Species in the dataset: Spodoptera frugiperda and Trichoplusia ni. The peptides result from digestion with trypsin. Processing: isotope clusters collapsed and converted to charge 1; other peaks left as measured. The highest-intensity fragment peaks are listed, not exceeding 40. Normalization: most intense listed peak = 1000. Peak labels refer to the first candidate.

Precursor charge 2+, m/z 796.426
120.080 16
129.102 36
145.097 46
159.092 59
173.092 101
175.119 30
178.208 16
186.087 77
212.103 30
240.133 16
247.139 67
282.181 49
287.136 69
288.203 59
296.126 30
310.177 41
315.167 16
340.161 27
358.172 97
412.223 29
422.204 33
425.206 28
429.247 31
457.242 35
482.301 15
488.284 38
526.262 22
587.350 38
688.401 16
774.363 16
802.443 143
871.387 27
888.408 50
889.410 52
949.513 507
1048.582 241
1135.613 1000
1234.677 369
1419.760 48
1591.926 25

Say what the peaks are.
175.12 is y1 +R, 288.20 is y2 +L, 488.28 is y4 +AE, 587.35 is y5 +V, 688.40 is y6 +T, 802.44 is y7 +N, 949.51 is y8 +F, 1048.58 is y9 +V, 1135.61 is y10 +S, 1234.68 is y11 +V, 1419.76 is y13 +GQ, 173.09 is b2 +AT, 358.17 is b4 +GQ, 457.24 is b5 +V, 212.10 is b3-H2O, 340.16 is b4-H2O, 526.26 is b6-H2O, 145.10 is a2, 429.25 is a5, 186.09 is int. GQ, 287.14 is int. TGQ, 315.17 is int. QVS, 120.08 is immonium F

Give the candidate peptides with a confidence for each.
ATGQVSVFNTVAELR - 99%

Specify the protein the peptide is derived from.
protein-tyrosine-phosphatase (LOC118280661, A0A9R0DZH3, Spodoptera frugiperda), residues 1131 to 1145 (shared; other genes: 2).

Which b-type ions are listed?
b2, b4 and b5.

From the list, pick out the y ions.
y1, y2, y4, y5, y6, y7, y8, y9, y10, y11 and y13.